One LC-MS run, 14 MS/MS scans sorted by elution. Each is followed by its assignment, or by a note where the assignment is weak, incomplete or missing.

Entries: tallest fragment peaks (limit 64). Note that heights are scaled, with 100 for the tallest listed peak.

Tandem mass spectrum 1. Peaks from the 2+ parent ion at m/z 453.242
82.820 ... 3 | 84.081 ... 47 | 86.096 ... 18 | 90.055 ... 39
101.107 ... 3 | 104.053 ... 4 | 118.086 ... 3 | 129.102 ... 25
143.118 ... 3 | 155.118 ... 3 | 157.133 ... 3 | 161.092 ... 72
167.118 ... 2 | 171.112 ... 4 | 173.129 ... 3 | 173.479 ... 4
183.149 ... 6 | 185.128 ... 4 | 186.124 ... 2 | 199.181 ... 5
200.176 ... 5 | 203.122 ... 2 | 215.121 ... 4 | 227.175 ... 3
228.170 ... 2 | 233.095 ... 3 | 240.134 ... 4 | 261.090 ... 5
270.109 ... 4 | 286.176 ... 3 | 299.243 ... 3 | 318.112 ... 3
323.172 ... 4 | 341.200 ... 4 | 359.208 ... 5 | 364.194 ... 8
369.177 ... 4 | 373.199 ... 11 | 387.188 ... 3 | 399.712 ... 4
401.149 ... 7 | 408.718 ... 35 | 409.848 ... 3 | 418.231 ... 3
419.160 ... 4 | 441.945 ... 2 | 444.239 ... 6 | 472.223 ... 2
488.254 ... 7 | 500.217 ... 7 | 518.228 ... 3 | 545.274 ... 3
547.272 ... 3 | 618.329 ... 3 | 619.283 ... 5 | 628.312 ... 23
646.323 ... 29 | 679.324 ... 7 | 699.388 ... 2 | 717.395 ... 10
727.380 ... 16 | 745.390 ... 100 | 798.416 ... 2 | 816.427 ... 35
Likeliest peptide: KVMEGTVAA (0.99)
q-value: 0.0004
Annotated peaks:
90.06,y1
161.09,y2
418.23,y5
547.27,y6
228.17,b2
359.21,b3
488.25,b4
545.27,b5
646.32,b6
745.39,b7
373.20,b7²⁺
816.43,b8
408.72,b8²⁺
341.20,b3-H2O
628.31,b6-H2O
727.38,b7-H2O
364.19,b7-H2O²⁺
798.42,b8-H2O
399.71,b8-H2O²⁺
101.11,a1
200.18,a2
618.33,a6
717.40,a7
444.24,precursor-H2O²⁺
143.12,internal-VA-CO
171.11,internal-VA
233.10,internal-ME-CO
261.09,internal-ME
318.11,internal-MEG
387.19,internal-EGTV
419.16,internal-MEGT
84.08,imm(K-NH3)
104.05,imm(M)

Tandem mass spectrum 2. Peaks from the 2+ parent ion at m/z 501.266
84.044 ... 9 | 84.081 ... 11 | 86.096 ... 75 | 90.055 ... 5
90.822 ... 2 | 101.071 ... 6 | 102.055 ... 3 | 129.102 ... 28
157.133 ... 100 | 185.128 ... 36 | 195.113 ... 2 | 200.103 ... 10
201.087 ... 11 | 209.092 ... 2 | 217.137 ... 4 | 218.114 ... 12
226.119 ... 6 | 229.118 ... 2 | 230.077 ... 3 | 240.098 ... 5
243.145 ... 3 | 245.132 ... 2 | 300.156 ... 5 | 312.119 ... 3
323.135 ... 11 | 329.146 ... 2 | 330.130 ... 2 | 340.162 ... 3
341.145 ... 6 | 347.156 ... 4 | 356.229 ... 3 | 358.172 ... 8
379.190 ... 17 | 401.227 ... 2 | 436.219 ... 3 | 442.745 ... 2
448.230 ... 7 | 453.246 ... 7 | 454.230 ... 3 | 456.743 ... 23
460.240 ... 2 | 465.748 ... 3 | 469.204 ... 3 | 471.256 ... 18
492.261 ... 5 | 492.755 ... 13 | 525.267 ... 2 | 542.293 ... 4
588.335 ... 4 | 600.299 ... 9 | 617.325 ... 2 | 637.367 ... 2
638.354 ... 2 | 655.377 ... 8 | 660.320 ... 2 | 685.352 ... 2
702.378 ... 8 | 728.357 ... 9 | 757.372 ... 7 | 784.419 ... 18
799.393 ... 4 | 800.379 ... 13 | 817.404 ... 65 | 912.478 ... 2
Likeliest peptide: AIDNKIEQA (0.99)
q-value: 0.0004
Annotated peaks:
90.06,y1
218.11,y2
347.16,y3
460.24,y4
588.34,y5
702.38,y6
817.40,y7
465.75,y8²⁺
185.13,b2
300.16,b3
542.29,b5
655.38,b6
784.42,b7
912.48,b8
456.74,b8²⁺
200.10,y2-H2O
201.09,y2-NH3
329.15,y3-H2O
330.13,y3-NH3
685.35,y6-NH3
799.39,y7-H2O
800.38,y7-NH3
525.27,b5-NH3
637.37,b6-H2O
638.35,b6-NH3
448.23,b8-NH3²⁺
157.13,a2
492.26,precursor-H2O²⁺
492.76,precursor-NH3²⁺
229.12,internal-ID
230.08,internal-DN
243.15,internal-NK
356.23,internal-NKI
358.17,internal-DNK
471.26,internal-IDNK
84.04,imm(E-H2O)
84.08,imm(K-NH3)
86.10,imm(L/I)
101.07,imm(Q)
102.06,imm(E)

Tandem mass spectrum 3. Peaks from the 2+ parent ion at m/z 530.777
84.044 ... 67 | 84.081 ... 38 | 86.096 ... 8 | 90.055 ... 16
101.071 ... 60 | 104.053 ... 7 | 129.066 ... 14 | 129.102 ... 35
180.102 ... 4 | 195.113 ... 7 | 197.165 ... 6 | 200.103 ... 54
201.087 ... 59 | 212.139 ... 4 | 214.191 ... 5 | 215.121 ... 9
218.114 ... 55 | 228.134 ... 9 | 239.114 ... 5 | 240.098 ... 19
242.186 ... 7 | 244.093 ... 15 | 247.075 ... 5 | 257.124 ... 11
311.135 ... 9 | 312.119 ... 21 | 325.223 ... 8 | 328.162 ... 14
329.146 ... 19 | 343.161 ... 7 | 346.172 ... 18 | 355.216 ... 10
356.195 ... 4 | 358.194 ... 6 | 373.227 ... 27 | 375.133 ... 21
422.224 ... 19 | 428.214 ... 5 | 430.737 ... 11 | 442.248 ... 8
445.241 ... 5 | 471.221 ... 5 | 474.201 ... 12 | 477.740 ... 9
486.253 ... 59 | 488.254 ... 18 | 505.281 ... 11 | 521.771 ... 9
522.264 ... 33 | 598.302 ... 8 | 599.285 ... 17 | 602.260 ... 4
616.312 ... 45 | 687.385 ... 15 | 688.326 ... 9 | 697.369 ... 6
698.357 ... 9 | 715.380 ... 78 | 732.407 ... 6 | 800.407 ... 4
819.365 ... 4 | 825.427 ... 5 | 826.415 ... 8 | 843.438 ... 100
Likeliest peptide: KIMDQVQQA (0.99)
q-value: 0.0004
Annotated peaks:
90.06,y1
218.11,y2
346.17,y3
445.24,y4
688.33,y6
819.37,y7
242.19,b2
373.23,b3
488.25,b4
616.31,b5
715.38,b6
358.19,b6²⁺
843.44,b7
422.22,b7²⁺
486.25,b8²⁺
200.10,y2-H2O
201.09,y2-NH3
328.16,y3-H2O
329.15,y3-NH3
428.21,y4-NH3
355.22,b3-H2O
598.30,b5-H2O
599.29,b5-NH3
697.37,b6-H2O
698.36,b6-NH3
825.43,b7-H2O
826.42,b7-NH3
477.74,b8-NH3²⁺
214.19,a2
687.39,a6
521.77,precursor-H2O²⁺
522.26,precursor-NH3²⁺
228.13,internal-QV
244.09,internal-DQ
247.08,internal-MD
257.12,internal-QQ
343.16,internal-DQV
356.20,internal-QVQ
375.13,internal-MDQ
471.22,internal-DQVQ
474.20,internal-MDQV
84.04,imm(Q-NH3)
84.08,imm(K-NH3)
86.10,imm(L/I)
101.07,imm(Q)
104.05,imm(M)

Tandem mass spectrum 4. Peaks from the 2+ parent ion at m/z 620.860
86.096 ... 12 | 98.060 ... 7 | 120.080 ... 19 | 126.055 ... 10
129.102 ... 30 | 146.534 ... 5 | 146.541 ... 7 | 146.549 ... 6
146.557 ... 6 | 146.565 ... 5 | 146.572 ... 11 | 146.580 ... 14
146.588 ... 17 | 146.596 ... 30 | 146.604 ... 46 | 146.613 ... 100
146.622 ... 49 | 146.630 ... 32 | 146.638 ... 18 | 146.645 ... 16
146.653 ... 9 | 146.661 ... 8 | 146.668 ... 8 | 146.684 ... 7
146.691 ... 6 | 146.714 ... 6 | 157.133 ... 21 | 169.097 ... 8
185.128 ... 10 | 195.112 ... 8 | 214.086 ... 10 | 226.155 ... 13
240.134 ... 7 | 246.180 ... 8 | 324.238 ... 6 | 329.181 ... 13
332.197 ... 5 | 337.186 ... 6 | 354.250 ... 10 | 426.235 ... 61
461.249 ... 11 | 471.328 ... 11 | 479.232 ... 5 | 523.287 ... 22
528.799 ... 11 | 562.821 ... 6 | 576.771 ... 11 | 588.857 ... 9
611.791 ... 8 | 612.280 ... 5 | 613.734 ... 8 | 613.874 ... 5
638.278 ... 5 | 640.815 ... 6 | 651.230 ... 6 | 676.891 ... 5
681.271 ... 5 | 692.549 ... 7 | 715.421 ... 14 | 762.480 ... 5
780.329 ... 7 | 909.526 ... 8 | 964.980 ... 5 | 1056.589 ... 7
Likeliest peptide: ALFM[+15.9949]YKPKKV (0.90)
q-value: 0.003
Annotated peaks:
246.18,y2
471.33,y4
762.48,y6
909.53,y7
1056.59,y8
528.80,y8²⁺
185.13,b2
332.20,b3
479.23,b4
157.13,a2
588.86,precursor-CH4SO²⁺
86.10,imm(L/I)
120.08,imm(F)

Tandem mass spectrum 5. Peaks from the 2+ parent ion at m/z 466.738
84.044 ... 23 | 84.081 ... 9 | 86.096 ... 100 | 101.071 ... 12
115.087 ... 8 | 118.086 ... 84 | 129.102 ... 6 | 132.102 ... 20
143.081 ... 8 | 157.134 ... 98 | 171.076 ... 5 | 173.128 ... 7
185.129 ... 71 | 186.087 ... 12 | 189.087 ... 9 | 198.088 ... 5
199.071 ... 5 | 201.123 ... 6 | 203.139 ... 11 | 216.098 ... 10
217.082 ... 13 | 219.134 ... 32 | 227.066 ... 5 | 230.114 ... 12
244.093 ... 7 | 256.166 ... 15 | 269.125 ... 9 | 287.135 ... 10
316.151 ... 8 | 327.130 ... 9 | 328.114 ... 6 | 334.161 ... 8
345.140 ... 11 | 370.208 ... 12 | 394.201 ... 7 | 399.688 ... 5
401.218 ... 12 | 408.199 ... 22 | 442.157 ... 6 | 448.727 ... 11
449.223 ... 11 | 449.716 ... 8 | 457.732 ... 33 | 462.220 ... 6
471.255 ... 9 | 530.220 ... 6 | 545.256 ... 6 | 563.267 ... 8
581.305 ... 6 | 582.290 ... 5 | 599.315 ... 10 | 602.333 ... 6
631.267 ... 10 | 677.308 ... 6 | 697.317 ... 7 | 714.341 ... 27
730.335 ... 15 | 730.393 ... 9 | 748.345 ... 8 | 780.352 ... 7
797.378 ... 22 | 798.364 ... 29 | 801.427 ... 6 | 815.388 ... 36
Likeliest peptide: ALANTQDTV (0.99)
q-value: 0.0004
Annotated peaks:
118.09,y1
219.13,y2
334.16,y3
462.22,y4
563.27,y5
677.31,y6
748.35,y7
185.13,b2
256.17,b3
370.21,b4
471.26,b5
599.32,b6
714.34,b7
815.39,b8
201.12,y2-H2O
316.15,y3-H2O
545.26,y5-H2O
730.34,y7-H2O
581.31,b6-H2O
582.29,b6-NH3
697.32,b7-NH3
797.38,b8-H2O
798.36,b8-NH3
157.13,a2
457.73,precursor-H2O²⁺
186.09,internal-AN
189.09,internal-DT-CO
198.09,internal-NT-H2O
199.07,internal-DT-H2O
216.10,internal-NT
217.08,internal-DT
230.11,internal-TQ
244.09,internal-QD
269.13,internal-ANT-H2O
287.14,internal-ANT
327.13,internal-TQD-H2O
345.14,internal-TQD
84.04,imm(Q-NH3)
86.10,imm(L/I)
101.07,imm(Q)

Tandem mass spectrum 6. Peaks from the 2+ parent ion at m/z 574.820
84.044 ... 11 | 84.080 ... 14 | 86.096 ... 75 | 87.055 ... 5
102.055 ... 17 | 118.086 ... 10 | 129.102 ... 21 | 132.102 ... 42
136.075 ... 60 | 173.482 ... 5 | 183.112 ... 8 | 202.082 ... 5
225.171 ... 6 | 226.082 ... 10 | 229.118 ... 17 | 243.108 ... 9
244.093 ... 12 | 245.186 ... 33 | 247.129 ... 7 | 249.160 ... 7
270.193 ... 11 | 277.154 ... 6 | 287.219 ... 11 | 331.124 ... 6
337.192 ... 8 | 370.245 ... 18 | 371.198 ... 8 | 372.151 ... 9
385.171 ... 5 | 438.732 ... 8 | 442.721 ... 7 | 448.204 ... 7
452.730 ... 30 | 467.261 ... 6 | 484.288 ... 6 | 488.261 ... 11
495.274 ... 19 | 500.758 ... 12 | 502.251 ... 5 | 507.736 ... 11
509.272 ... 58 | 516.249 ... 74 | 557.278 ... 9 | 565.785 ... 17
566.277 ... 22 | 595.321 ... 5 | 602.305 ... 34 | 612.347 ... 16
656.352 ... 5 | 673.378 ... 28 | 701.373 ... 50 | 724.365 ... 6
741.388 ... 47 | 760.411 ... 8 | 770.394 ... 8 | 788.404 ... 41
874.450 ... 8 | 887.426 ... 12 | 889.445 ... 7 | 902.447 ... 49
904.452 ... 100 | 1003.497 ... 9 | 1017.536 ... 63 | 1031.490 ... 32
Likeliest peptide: KQINQEYLI (0.99)
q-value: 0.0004
Annotated peaks:
132.10,y1
245.19,y2
370.25,b3
484.29,b4
612.35,b5
741.39,b6
371.20,b6²⁺
904.45,b7
452.73,b7²⁺
1017.54,b8
509.27,b8²⁺
467.26,b4-NH3
595.32,b5-NH3
724.37,b6-NH3
887.43,b7-NH3
500.76,b8-NH3²⁺
243.11,internal-NQ
249.16,internal-YL-CO
277.15,internal-YL
372.15,internal-NQE
84.04,imm(E-H2O)
84.08,imm(K-NH3)
86.10,imm(L/I)
87.06,imm(N)
102.06,imm(E)
136.08,imm(Y)

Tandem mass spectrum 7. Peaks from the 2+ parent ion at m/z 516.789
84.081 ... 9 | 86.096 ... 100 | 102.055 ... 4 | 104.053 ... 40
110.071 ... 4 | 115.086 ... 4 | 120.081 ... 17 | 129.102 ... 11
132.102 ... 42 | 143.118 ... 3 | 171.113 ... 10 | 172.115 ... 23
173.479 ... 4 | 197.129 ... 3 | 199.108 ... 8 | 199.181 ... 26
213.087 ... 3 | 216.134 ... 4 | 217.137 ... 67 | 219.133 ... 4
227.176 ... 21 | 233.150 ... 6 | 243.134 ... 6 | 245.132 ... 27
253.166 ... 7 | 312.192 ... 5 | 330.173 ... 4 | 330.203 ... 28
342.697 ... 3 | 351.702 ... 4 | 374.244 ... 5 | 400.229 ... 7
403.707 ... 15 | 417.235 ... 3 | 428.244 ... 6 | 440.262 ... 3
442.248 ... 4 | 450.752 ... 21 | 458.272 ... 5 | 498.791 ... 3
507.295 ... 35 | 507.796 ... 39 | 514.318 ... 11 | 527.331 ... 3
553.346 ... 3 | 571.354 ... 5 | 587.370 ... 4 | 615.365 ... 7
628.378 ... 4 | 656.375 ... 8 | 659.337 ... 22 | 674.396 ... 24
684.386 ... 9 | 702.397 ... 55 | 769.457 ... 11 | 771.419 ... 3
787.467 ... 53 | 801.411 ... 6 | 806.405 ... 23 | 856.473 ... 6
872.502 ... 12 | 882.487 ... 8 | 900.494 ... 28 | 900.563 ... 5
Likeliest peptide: LIFPDSKNV (0.65); or other (0.35)
Annotated peaks:
659.34,y6
330.17,y6²⁺
806.41,y7
403.71,y7²⁺
227.18,b2
374.24,b3
199.18,a2
84.08,imm(K-NH3)
86.10,imm(L/I)
120.08,imm(F)

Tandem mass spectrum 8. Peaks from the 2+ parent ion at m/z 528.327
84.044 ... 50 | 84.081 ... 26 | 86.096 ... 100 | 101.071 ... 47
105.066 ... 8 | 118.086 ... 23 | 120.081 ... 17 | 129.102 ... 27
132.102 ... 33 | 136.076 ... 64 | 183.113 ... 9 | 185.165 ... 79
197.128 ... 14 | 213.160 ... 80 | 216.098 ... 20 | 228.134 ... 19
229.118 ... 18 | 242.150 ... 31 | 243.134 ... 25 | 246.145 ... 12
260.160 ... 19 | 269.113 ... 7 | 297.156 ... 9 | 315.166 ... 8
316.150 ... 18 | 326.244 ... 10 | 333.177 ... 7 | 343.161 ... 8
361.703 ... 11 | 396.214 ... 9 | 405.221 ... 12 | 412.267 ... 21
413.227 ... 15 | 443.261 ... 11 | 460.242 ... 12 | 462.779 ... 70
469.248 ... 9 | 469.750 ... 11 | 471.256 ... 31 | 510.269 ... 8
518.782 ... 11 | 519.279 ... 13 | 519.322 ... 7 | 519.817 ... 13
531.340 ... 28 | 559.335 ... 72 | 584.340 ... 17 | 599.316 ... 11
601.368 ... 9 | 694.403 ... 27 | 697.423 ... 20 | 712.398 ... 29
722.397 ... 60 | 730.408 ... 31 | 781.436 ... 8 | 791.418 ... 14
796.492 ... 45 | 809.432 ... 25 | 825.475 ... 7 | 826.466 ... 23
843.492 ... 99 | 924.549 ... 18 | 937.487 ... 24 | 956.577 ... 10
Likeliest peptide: LVLEKNVQL (0.85); or VLIKEGGVQL (0.05)
Annotated peaks for the leading candidate:
132.10,y1
260.16,y2
601.37,y5
730.41,y6
843.49,y7
213.16,b2
326.24,b3
697.42,b6
796.49,b7
924.55,b8
462.78,b8²⁺
242.15,y2-H2O
243.13,y2-NH3
584.34,y5-NH3
712.40,y6-H2O
825.48,y7-H2O
826.47,y7-NH3
185.17,a2
519.32,precursor-H2O²⁺
519.82,precursor-NH3²⁺
228.13,internal-VQ
471.26,internal-EKNV
84.04,imm(E-H2O)
84.08,imm(K-NH3)
86.10,imm(L/I)
101.07,imm(Q)

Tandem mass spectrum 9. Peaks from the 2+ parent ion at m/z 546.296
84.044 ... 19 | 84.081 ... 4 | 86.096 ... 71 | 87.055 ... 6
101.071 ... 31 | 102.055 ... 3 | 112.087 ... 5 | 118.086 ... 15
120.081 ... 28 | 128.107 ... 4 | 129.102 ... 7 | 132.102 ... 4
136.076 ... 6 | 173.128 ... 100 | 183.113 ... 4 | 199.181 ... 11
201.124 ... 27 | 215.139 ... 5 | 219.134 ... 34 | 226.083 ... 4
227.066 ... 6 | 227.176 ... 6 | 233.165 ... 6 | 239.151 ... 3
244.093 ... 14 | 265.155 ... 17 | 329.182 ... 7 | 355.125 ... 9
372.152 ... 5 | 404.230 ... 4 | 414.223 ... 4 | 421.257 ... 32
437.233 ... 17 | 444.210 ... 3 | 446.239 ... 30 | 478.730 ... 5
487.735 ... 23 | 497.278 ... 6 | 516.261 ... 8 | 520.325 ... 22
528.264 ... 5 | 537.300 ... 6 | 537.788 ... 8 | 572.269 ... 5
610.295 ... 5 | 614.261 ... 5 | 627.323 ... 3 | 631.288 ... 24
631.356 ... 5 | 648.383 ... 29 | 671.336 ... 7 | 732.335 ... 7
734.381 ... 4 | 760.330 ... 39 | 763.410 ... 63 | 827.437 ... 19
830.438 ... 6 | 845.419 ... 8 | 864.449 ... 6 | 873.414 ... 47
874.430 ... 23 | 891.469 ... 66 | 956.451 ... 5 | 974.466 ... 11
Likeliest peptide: SLQDQVRFV (0.99)
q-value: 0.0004
Annotated peaks:
118.09,y1
265.16,y2
421.26,y3
520.33,y4
648.38,y5
763.41,y6
891.47,y7
446.24,y7²⁺
201.12,b2
329.18,b3
444.21,b4
572.27,b5
671.34,b6
827.44,b7
414.22,b7²⁺
404.23,y3-NH3
631.36,y5-NH3
437.23,y7-H2O²⁺
183.11,b2-H2O
173.13,a2
537.79,precursor-NH3²⁺
244.09,internal-QD
372.15,internal-QDQ
84.04,imm(Q-NH3)
86.10,imm(L/I)
101.07,imm(Q)
112.09,imm(R-NH3)
120.08,imm(F)

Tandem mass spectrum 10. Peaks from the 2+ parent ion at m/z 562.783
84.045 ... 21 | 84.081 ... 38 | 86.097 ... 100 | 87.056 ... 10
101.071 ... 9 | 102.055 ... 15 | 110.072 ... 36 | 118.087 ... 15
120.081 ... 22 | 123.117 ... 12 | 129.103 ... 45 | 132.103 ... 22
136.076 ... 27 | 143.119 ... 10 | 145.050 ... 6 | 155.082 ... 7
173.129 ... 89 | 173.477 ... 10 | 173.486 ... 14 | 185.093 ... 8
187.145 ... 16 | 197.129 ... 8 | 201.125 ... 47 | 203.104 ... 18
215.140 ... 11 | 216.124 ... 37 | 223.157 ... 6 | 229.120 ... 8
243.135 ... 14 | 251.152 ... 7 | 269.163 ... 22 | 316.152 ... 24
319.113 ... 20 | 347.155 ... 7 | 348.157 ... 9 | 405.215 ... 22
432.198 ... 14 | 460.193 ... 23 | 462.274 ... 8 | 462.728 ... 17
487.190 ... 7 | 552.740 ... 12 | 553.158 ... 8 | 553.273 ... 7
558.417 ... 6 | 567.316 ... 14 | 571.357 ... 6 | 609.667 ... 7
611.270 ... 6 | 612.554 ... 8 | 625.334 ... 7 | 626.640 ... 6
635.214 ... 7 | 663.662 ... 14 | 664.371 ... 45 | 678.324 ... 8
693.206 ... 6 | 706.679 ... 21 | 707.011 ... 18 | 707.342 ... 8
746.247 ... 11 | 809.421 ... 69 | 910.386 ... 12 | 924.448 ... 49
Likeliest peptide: SLDPSNLEHL (0.98)
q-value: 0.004
Annotated peaks:
132.10,y1
269.16,y2
625.33,y5
809.42,y7
405.22,y7²⁺
924.45,y8
462.73,y8²⁺
201.13,b2
316.15,b3
251.15,y2-H2O
173.13,a2
185.09,internal-PS
215.14,internal-LE-CO
229.12,internal-LD
243.14,internal-LE
678.32,internal-PSNLEH
84.05,imm(E-H2O)
86.10,imm(L/I)
87.06,imm(N)
102.06,imm(E)
110.07,imm(H)

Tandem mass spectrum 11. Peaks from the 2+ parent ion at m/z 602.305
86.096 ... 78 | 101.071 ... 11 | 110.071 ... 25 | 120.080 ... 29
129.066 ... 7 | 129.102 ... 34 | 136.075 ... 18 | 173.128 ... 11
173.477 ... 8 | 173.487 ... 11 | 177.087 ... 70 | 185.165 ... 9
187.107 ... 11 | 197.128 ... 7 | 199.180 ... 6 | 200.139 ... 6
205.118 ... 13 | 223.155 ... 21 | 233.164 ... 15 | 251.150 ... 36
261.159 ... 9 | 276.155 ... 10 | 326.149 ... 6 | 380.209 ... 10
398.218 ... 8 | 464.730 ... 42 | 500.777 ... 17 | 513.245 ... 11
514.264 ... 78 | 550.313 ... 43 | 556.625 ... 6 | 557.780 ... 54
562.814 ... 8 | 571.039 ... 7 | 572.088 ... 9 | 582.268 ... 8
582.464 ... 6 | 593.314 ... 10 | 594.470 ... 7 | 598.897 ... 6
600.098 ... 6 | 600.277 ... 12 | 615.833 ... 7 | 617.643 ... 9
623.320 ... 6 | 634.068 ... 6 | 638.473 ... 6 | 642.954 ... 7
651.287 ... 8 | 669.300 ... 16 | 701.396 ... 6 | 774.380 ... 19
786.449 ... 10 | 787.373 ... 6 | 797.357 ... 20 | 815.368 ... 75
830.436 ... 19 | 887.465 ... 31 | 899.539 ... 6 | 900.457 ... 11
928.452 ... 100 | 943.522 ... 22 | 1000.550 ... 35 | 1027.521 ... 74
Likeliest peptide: HLFDSSQLVSA (0.99)
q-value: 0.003
Annotated peaks:
177.09,y2
276.16,y3
251.15,b2
398.22,b3
513.25,b4
600.28,b5
815.37,b7
928.45,b8
464.73,b8²⁺
1027.52,b9
514.26,b9²⁺
557.78,b10²⁺
380.21,b3-H2O
582.27,b5-H2O
669.30,b6-H2O
797.36,b7-H2O
223.16,a2
787.37,a7
900.46,a8
187.11,internal-VS
233.16,internal-LF-CO
261.16,internal-LF
86.10,imm(L/I)
101.07,imm(Q)
110.07,imm(H)
120.08,imm(F)

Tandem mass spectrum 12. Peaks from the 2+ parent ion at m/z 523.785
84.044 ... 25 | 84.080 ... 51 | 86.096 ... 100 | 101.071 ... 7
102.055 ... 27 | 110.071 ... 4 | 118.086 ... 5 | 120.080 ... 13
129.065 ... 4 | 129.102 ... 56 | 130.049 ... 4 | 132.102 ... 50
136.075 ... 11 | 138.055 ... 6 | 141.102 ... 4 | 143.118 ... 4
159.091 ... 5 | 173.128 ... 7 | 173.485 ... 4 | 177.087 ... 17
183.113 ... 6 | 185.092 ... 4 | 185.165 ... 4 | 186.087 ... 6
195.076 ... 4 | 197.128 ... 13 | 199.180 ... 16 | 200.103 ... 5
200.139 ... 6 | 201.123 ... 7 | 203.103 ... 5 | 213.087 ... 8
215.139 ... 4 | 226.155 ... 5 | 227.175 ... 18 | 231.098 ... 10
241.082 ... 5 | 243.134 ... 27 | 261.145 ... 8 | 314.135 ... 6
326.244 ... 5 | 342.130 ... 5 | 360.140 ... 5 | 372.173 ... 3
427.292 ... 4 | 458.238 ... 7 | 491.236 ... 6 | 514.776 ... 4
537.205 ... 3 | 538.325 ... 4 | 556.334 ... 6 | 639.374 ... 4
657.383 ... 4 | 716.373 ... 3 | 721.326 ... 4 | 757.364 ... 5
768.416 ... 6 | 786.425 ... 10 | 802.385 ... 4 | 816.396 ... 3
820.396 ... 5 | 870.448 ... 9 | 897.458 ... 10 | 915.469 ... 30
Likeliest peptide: ILVTETEEL (0.99)
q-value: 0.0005
Annotated peaks:
132.10,y1
261.15,y2
491.24,y4
721.33,y6
820.40,y7
227.18,b2
326.24,b3
427.29,b4
556.33,b5
657.38,b6
786.43,b7
915.47,b8
243.13,y2-H2O
372.17,y3-H2O
802.39,y7-H2O
538.33,b5-H2O
639.37,b6-H2O
768.42,b7-H2O
897.46,b8-H2O
199.18,a2
514.78,precursor-H2O²⁺
173.13,internal-VT-CO
183.11,internal-VT-H2O
201.12,internal-VT
203.10,internal-TE-CO
213.09,internal-TE-H2O
231.10,internal-TE
342.13,internal-ETE-H2O
360.14,internal-ETE
84.04,imm(E-H2O)
86.10,imm(L/I)
102.06,imm(E)

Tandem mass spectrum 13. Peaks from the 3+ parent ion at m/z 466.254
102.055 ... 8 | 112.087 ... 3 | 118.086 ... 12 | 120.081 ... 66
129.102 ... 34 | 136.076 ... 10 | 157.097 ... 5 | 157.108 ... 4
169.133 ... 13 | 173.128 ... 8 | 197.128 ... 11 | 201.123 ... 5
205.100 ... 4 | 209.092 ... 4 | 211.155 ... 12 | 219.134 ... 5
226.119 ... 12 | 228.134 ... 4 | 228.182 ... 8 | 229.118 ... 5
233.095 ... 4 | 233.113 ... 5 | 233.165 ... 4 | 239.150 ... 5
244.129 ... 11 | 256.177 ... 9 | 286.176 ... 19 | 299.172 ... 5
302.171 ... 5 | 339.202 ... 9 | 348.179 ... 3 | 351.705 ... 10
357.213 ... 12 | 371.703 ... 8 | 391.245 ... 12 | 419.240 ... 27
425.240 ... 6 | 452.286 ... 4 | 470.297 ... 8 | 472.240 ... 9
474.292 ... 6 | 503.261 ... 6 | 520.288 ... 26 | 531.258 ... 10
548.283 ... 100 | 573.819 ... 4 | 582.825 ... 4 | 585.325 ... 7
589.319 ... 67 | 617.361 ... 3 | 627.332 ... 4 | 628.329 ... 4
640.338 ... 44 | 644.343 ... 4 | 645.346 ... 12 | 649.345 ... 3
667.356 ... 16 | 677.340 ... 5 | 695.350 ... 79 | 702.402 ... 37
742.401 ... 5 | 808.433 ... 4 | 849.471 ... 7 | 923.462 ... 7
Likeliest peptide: RVYEFLDKLDV (0.99)
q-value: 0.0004
Annotated peaks:
118.09,y1
233.11,y2
474.29,y4
589.32,y5
702.40,y6
351.71,y6²⁺
849.47,y7
425.24,y7²⁺
256.18,b2
419.24,b3
548.28,b4
695.35,b5
348.18,b5²⁺
808.43,b6
923.46,b7
582.83,b9²⁺
640.34,b10²⁺
239.15,b2-NH3
120.08,b2-NH3²⁺
531.26,b4-NH3
677.34,b5-H2O
573.82,b9-H2O²⁺
228.18,a2
391.25,a3
520.29,a4
667.36,a5
201.12,internal-LD-CO
229.12,internal-LD
244.13,internal-DK
357.21,internal-LDK
470.30,internal-LDKL
472.24,internal-DKLD
102.06,imm(E)
112.09,imm(R-NH3)
136.08,imm(Y)

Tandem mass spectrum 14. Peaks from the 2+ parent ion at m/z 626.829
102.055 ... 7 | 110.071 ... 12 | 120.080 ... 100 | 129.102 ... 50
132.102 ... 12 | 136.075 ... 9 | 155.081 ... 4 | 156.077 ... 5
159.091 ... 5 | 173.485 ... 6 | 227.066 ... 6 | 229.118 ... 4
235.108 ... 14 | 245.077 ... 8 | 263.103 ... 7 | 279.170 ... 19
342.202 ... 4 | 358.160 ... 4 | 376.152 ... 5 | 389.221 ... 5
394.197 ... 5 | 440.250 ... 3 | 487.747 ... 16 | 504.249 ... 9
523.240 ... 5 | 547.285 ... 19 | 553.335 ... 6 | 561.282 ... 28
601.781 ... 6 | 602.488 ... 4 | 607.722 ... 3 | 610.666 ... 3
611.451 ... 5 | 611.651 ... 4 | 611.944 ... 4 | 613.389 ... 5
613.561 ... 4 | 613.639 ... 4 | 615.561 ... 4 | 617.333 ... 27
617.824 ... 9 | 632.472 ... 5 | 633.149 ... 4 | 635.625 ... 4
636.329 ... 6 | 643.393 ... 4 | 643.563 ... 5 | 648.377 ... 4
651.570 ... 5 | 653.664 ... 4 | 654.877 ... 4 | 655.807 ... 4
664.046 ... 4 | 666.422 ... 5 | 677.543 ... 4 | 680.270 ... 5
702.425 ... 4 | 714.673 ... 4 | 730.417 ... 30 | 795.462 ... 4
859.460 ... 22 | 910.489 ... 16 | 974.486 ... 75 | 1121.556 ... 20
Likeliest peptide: KM[+15.9949]LDLLEDFL (0.99)
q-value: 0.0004
Annotated peaks:
132.10,y1
279.17,y2
394.20,y3
523.24,y4
636.33,y5
389.22,b3
504.25,b4
617.33,b5
730.42,b6
859.46,b7
974.49,b8
487.75,b8²⁺
1121.56,b9
561.28,b9²⁺
440.25,b4-CH4SO
553.34,b5-CH4SO
666.42,b6-CH4SO
795.46,b7-CH4SO
910.49,b8-CH4SO
702.43,a6
617.82,precursor-H2O²⁺
227.07,internal-ED-H2O
229.12,internal-LD
235.11,internal-DF-CO
245.08,internal-ED
263.10,internal-DF
342.20,internal-LDL
358.16,internal-LED
376.15,internal-M[+15.9949]LD
102.06,imm(E)
120.08,imm(F)

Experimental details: Species sampled: Homo sapiens. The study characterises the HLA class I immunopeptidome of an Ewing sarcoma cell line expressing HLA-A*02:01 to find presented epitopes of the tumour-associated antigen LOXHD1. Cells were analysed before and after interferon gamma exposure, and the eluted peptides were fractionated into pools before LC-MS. No protease digestion was performed before the peptides were measured. Instrument: Orbitrap Fusion; fragmentation: HCD.